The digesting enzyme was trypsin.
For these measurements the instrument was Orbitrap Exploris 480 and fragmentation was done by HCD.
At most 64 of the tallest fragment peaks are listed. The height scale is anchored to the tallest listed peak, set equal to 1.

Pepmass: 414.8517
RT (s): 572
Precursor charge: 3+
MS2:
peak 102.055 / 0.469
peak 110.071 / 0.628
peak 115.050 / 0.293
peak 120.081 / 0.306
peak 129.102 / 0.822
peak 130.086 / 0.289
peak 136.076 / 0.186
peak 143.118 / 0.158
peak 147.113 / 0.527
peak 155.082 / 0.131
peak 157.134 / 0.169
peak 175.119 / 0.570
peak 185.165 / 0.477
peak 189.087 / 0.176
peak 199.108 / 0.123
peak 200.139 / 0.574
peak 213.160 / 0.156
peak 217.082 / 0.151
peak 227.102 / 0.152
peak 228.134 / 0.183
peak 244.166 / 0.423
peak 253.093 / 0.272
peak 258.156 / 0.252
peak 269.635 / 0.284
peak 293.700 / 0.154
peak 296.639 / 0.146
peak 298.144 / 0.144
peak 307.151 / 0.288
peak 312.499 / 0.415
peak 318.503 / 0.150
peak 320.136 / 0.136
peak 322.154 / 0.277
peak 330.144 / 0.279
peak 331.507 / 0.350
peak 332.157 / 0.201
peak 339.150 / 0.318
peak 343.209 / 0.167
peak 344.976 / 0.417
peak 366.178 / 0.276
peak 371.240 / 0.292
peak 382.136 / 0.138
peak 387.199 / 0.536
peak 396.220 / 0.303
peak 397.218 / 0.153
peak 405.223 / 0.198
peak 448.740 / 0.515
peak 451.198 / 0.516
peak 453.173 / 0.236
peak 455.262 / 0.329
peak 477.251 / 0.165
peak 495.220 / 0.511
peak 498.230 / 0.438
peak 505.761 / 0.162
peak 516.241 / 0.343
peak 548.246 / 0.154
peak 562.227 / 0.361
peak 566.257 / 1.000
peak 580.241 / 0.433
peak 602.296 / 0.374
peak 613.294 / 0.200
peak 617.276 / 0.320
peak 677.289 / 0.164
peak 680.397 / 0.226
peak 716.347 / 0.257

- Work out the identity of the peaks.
  566.257 (b5); 110.071 (imm(H)); 175.119 (y1); 387.199 (y3-CH4SO); 451.198 (y3); 495.220 (b4); 102.055 (imm(E)); 580.241 (y4); 562.227 (y4-H2O); 516.241 (y4-CH4SO); 339.150 (y5²⁺); 307.151 (y5-CH4SO²⁺); 330.144 (y5-H2O²⁺); 322.154 (y2); 366.178 (b3); 258.156 (y2-CH4SO); 453.173 (internal DHQ(+0.98)A); 332.157 (b6²⁺); 613.294 (y5-CH4SO); 677.289 (y5); 548.246 (b5-H2O); 382.136 (internal DHQ(+0.98))

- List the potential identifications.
  LDHQ(+0.98)APEEM(+15.99)R (confidence 99%)

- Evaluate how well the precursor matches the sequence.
  Theoretical m/z = 414.8522, thus error = -1.1 ppm.